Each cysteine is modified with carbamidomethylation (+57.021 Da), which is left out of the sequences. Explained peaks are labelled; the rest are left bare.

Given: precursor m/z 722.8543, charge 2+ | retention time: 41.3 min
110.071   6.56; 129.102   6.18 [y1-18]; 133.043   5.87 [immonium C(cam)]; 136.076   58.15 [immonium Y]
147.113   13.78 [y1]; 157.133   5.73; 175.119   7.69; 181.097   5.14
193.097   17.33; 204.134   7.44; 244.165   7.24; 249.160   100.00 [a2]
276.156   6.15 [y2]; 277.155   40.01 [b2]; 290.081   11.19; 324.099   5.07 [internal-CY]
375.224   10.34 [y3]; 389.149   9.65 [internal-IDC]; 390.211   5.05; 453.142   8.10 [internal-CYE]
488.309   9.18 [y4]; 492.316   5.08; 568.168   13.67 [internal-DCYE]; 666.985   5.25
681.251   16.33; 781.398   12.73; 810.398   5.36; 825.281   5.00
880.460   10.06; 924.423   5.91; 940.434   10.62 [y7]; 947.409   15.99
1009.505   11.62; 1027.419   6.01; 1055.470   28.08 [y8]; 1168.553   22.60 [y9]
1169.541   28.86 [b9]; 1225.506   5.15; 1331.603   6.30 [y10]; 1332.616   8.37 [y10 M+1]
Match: IYIDCYEIVEK [confident]
Theoretical neutral mass: 1443.6956 Da
Intensity explained: 69%
Bonds covered: 8 of 10
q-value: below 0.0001
Neutral mass: 1443.694 Da

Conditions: In terms of species, the sample is from Bos taurus. Proteolysis was carried out with trypsin. Peptides were fragmented with HCD and the spectra were recorded on Q Exactive HF.